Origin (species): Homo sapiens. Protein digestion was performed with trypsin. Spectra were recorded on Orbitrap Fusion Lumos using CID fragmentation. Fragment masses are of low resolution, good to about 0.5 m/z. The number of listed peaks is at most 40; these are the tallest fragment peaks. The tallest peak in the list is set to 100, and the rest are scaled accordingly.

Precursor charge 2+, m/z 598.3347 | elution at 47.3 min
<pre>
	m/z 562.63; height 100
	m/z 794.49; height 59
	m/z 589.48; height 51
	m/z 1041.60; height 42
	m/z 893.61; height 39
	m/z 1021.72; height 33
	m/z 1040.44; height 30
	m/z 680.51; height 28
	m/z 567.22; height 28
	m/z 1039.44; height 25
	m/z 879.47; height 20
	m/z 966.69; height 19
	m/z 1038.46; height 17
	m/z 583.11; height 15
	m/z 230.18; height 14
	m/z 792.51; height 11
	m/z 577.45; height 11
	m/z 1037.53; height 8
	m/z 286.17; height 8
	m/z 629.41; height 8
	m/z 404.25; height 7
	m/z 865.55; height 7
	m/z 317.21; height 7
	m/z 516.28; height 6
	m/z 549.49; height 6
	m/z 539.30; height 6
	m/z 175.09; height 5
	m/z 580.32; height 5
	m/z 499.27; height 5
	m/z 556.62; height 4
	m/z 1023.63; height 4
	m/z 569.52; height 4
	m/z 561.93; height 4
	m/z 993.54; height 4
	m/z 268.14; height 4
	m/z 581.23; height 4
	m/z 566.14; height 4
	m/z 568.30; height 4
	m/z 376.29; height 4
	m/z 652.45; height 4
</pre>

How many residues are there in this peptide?
Peptide length = 8 residues.

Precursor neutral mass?
By the relation M = (m/z − 1.00728) × 2, M is 1194.655 Da.

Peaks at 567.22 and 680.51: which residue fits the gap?
Peak-to-peak difference 113.29; matches leucine or isoleucine (L/I), residue mass 113.08.

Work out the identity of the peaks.
175.09 -> y_1; 286.17 -> y_2-NH3; 317.21 -> b_1; 376.29 -> a_2; 404.25 -> b_2; 499.27 -> y_4-NH3; 516.28 -> y_4; 539.30 -> a_3; 567.22 -> b_3; 568.30 -> b_3 13C; 589.48 -> p-H2O^2+; 629.41 -> y_5; 652.45 -> a_4; 680.51 -> b_4; 792.51 -> y_6; 794.49 -> b_5; 865.55 -> a_6; 879.47 -> y_7; 893.61 -> b_6; 993.54 -> a_7; 1021.72 -> b_7

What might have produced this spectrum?
[+229.1629]-SSYLNVQR
Confidence in the match: 99%

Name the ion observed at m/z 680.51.
Ion: b_4. m/z: 680.51. Corresponds to the first 4 residues (SSYL), charge 1+.

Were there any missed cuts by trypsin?
Count: 0.